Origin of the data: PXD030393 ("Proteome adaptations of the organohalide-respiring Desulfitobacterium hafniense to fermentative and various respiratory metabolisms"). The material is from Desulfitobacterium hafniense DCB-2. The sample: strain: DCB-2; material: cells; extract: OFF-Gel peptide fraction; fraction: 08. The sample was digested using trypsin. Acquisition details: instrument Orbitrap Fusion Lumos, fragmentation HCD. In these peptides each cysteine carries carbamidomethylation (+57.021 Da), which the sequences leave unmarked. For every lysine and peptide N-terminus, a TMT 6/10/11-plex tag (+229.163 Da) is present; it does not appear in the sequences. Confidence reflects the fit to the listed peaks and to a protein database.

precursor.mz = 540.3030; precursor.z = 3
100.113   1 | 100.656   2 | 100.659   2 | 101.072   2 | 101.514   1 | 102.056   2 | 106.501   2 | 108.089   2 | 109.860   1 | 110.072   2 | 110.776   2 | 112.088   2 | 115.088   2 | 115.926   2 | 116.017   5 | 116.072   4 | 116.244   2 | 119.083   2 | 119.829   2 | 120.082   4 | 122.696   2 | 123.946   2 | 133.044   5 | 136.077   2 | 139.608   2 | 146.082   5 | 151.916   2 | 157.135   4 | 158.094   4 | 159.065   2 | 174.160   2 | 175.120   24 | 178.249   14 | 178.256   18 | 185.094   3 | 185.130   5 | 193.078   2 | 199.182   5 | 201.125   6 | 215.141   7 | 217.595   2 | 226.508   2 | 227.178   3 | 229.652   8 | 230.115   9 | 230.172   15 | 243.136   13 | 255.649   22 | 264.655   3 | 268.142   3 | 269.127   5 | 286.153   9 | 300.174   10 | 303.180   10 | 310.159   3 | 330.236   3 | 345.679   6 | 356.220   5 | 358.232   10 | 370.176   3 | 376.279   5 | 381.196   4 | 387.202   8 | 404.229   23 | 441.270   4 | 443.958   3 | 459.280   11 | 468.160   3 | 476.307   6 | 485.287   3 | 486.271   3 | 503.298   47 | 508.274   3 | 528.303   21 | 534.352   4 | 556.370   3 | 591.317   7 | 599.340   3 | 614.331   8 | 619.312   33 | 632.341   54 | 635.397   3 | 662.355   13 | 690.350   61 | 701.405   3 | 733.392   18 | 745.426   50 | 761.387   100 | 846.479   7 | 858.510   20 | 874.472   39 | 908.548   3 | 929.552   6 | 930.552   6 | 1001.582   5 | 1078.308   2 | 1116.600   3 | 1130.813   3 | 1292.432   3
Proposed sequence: QTCAALLEVTQR [99%]
Taxon: Desulfitobacterium hafniense | Residues the ladder does not order: none
Marked peaks:
m/z 175.120: y1
m/z 303.180: y2
m/z 404.229: y3
m/z 503.298: y4
m/z 632.341: y5
m/z 745.426: y6
m/z 858.510: y7
m/z 929.552: y8
m/z 358.232: b1
m/z 459.280: b2
m/z 619.312: b3
m/z 690.350: b4
m/z 761.387: b5
m/z 874.472: b6
m/z 1116.600: b8
m/z 158.094: y1-17
m/z 286.153: y2-17
m/z 387.202: y3-17
m/z 485.287: y4-18
m/z 486.271: y4-17
m/z 614.331: y5-18
m/z 441.270: b2-18
m/z 330.236: a1
m/z 591.317: a3
m/z 662.355: a4
m/z 733.392: a5
m/z 846.479: a6
m/z 157.135: internal AL-28
m/z 185.130: internal AL
m/z 199.182: internal LL-28
m/z 201.125: internal VT
m/z 215.141: internal LE-28
m/z 227.178: internal LL
m/z 230.115: internal TQ
m/z 243.136: internal LE
m/z 356.220: internal LLE
m/z 101.072: immonium Q
m/z 102.056: immonium E
m/z 112.088: immonium R-17
m/z 133.044: immonium C(cam)
m/z 230.172: whole tag
m/z 930.552: y8 M+1